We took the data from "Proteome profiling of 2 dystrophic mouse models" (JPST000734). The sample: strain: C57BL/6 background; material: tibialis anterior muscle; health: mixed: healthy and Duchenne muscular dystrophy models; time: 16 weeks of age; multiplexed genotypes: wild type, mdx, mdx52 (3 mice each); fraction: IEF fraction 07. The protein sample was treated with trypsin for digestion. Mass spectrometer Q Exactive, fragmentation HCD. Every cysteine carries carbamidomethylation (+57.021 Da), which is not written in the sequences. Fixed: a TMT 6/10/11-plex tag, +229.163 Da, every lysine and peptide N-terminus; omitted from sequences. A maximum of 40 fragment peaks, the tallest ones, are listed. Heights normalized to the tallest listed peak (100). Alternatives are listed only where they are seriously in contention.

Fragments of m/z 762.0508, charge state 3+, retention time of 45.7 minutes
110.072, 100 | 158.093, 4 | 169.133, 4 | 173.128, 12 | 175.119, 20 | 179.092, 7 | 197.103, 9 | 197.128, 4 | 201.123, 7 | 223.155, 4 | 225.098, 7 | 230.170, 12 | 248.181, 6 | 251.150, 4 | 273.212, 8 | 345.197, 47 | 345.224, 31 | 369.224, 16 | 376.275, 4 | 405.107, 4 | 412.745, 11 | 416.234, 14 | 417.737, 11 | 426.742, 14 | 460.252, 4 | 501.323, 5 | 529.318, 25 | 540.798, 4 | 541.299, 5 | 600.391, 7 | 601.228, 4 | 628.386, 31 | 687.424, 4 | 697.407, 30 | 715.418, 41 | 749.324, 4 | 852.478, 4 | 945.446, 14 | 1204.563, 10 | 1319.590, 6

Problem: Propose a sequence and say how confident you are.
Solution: N(+0.98)ALVSHLDGTTPVCEDIGR (99%)

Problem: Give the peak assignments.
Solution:
ion	m/z
immonium H	110.07
y1-NH3	158.09
int(PV-CO)	169.13
y1	175.12
int(SH-CO)	197.10
int(PV)	197.13
int(HL-CO)	223.16
int(SH)	225.10
cleaved tag	230.17
int(HL)	251.15
b1	345.20
y3	345.22
int(CED)	405.11
b2	416.23
b6-H2O^2	417.74
b6^2	426.74
y4	460.25
a3	501.32
b3	529.32
b8^2	540.80
b8^2 isotope	541.30
a4	600.39
int(PVCED)	601.23
b4	628.39
a5	687.42
b5-H2O	697.41
b5	715.42
y6	749.32
b6	852.48
y8	945.45
y11	1204.56
y12	1319.59

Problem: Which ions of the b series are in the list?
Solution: b1, b2, b3, b4, b5, b6 and b8.

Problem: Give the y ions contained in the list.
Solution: y1, y3, y4, y6, y8, y11 and y12.

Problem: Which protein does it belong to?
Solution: Cytochrome b-c1 complex subunit 1, mitochondrial (Uqcrc1, Q9CZ13), residues 397 to 415.